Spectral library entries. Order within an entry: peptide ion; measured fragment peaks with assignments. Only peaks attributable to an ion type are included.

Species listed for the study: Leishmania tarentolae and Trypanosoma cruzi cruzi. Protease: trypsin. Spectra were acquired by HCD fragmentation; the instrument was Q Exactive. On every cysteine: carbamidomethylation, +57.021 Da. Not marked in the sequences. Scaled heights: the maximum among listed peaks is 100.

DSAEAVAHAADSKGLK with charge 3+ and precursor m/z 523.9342
110.072 : 27% (imm(H)); 129.102 : 31% (y1-H2O); 130.086 : 14% (y1-NH3)
131.082 : 16% (int(SA-CO)); 141.066 : 4% (int(SA-H2O)); 143.118 : 10% (int(AV-CO))
147.113 : 24% (y1); 159.076 : 9% (int(SA)); 171.113 : 7% (int(AV))
173.092 : 17% (int(AE-CO)); 175.071 : 100% (a2); 181.109 : 5% (int(AH-CO))
185.056 : 57% (b2-H2O); 201.087 : 34% (int(AE)); 203.066 : 51% (b2)
209.104 : 16% (int(AH)); 256.093 : 46% (b3-H2O); 260.197 : 4% (y2)
272.124 : 20% (int(AEA)); 274.104 : 8% (b3); 280.141 : 3% (int(AHA))
282.146 : 4% (int(EAV-H2O)); 288.120 : 3% (int(SAE)); 300.155 : 6% (int(EAV))
308.172 : 3% (int(VAH)); 317.218 : 16% (y3); 371.193 : 8% (int(AEAV))
379.209 : 6% (int(AVAH)); 403.147 : 3% (b4); 463.756 : 6% (y9++)
499.275 : 5% (y10++); 532.345 : 17% (y5); 548.811 : 4% (y11++)
584.330 : 7% (y12++); 647.375 : 7% (y6); 648.851 : 6% (y13++)
684.370 : 7% (y14++); 718.410 : 20% (y7); 789.446 : 34% (y8)
926.502 : 20% (y9); 997.544 : 19% (y10)
Confidence: confident